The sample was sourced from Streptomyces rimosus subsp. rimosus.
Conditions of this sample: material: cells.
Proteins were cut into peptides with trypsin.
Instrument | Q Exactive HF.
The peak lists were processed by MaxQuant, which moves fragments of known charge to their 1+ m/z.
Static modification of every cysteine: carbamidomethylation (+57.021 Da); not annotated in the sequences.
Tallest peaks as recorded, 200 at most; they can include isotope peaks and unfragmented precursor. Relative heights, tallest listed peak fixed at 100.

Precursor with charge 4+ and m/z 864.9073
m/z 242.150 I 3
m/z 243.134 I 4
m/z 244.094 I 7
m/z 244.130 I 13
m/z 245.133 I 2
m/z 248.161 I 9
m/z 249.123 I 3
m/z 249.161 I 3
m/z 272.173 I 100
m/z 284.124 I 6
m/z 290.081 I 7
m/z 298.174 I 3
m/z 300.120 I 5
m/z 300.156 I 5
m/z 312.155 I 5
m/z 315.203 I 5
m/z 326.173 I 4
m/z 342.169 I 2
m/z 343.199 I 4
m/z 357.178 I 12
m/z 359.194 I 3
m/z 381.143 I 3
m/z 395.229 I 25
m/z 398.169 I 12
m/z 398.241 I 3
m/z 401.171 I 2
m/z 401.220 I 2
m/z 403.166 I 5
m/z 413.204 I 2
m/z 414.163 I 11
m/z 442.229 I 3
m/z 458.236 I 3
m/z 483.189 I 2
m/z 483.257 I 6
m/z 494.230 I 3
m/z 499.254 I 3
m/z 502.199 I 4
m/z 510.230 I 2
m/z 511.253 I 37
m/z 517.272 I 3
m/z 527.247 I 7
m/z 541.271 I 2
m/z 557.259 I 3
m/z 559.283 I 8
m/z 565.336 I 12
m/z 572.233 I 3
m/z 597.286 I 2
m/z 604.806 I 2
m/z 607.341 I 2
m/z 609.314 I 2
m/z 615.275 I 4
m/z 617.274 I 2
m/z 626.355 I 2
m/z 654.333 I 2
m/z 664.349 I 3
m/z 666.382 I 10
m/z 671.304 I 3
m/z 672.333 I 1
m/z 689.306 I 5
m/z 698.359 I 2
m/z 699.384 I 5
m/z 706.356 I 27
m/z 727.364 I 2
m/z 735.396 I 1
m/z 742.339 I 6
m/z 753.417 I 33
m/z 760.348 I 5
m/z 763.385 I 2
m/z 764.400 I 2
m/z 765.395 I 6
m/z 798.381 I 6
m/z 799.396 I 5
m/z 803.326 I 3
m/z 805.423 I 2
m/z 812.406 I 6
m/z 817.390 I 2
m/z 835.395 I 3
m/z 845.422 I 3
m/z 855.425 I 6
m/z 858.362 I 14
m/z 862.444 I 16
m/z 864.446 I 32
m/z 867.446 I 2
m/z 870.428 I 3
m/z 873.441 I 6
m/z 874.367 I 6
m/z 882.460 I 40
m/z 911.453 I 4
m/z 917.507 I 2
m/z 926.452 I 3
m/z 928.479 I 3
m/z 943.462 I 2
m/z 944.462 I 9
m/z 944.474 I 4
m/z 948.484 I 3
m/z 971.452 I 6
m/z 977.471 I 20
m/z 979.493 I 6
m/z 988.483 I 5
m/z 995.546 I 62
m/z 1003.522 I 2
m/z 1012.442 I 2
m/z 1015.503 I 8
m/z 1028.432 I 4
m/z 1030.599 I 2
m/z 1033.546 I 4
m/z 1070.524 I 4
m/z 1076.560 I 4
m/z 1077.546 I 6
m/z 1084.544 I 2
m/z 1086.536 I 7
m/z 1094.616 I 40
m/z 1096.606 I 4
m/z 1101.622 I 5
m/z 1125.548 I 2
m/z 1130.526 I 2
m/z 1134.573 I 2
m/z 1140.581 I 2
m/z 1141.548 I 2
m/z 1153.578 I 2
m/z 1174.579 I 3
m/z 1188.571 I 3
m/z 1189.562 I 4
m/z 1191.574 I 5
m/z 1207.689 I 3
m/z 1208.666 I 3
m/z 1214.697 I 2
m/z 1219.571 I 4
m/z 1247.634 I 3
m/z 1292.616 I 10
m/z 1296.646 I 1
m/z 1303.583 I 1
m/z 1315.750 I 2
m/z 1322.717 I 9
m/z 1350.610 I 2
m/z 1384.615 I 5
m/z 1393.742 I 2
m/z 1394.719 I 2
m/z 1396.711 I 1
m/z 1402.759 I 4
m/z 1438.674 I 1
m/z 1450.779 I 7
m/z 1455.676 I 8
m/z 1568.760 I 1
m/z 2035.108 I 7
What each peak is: {"272.173": "y2", "458.236": "y4", "559.283": "y5", "706.356": "y6", "805.423": "y7", "862.444": "y8", "977.471": "y9", "1076.560": "y10", "1191.574": "y11", "1292.616": "y12", "1455.676": "y13", "1568.760": "y14", "689.306": "b8", "760.348": "b9", "873.441": "b10", "944.474": "b11", "1015.503": "b12", "1086.536": "b13", "541.271": "y5-H2O", "845.422": "y8-NH3", "1438.674": "y13-NH3", "572.233": "b7-H2O", "671.304": "b8-H2O", "742.339": "b9-H2O", "855.425": "b10-H2O", "926.452": "b11-H2O", "1296.646": "b15-H2O", "242.150": "internal-AVA", "284.124": "internal-ADP", "300.156": "internal-ALD", "343.199": "internal-TAVA", "401.171": "internal-DADV", "403.166": "internal-CEI"}
First choice: GGSDTTAVALAAALDADVCEIYTDVDGVFTADPR, probability 90%
Mods: only the fixed ones
Elemental formula: C147H230N38O56S
Calculated mass: 3455.6039 Da
Precursor mass error: -1.1 ppm
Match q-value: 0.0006
Protein: Aspartokinase (ask1, A0ABY3Z3I3)
Protein's organism: Streptomyces rimosus
Precursor neutral mass: 3455.600 Da
Order not shown by the fragments: G1-V8, L14-E20, A31-D32, P33-R34